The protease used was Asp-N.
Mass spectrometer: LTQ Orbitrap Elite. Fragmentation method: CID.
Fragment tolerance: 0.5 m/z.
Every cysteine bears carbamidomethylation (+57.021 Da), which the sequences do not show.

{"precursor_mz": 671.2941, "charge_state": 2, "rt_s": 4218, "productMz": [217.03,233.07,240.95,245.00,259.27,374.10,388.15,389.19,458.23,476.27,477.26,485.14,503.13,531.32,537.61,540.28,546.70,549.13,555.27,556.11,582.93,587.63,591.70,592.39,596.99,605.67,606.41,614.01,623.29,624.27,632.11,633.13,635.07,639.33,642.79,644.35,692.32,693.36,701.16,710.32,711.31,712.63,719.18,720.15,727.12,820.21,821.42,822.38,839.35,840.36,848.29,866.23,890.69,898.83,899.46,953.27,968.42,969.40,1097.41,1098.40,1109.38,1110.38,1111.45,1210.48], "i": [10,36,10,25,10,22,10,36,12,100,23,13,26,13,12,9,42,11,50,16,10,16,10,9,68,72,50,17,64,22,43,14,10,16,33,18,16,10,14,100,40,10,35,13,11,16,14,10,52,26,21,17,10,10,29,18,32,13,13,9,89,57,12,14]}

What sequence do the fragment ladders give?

A precursor at m/z 671.2941 with charge 2+ means a neutral mass of 1340.574 Da.

Beginning at water plus a proton (19.018), read the y ions from the C-terminus:
y2 233.07: +214.05 = maybe D + V, or L/I + T; order not shown
y3 389.19: +156.12 = R
y4 476.27: +87.08 = S
y5 623.29: +147.02 = F
y6 710.32: +87.03 = S
y7 839.35: +129.03 = E
y8 968.42: +129.07 = E
y9 1097.41: +128.99 = E
Remainder from the last y ion to MH+: 244.17 = maybe D + E, or F + P, or L/I + M, or M(+15.99) + P; order not shown

Reading from the N-terminal end, the b series starts at a proton (1.007):
b2 245.00: +243.99 = maybe D + E, or F + P, or L/I + M, or M(+15.99) + P; order not shown
b3 374.10: +129.10 = E
b4 503.13: +129.03 = E
b5 632.11: +128.98 = E
b6 719.18: +87.07 = S
b7 866.23: +147.05 = F
b8 953.27: +87.04 = S
b9 1109.38: +156.11 = R
b10 1210.48: +101.10 = T
Whole peptide (MH+, less water) minus the last b ion: 113.09 = L/I

Sequence with mass gaps: <gap 243.99>EEESFSRTL. Leu and Ile weigh the same, so both are written L.

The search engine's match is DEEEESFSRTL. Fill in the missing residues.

DE accounts for the 243.99 gap (calc. 244.070).
The whole peptide comes to 1340.573 Da, against 1340.574 measured.

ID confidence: very strong
Identified fragments: 476.27 [y4]; 710.32 [y6]; 1109.38 [b9]; 605.67 [b10^2]; 623.29 [y5]; 1110.38 [b9 isotope]; 839.35 [y7]; 555.27 [b9^2]; 632.11 [b5]; 711.31 [y6 isotope]; 389.19 [y3]; 233.07 [y2]; 719.18 [b6]; 968.42 [y8]; 840.36 [y7 isotope]; 503.13 [b4]; 245.00 [b2]; 477.26 [y4 isotope]; 624.27 [y5 isotope]; 374.10 [b3]; 848.29 [b7-H2O]; 953.27 [b8]; 614.01 [y10^2 or b5-H2O]; 866.23 [b7]; 692.32 [y6-H2O]; 633.13 [b5 isotope]; 701.16 [b6-H2O]; 1210.48 [b10]; 720.15 [b6 isotope]; 969.40 [y8 isotope]; 485.14 [b4-H2O]; 1097.41 [y9]; 458.23 [y4-H2O]; 217.03 [a2]; 1098.40 [y9 isotope]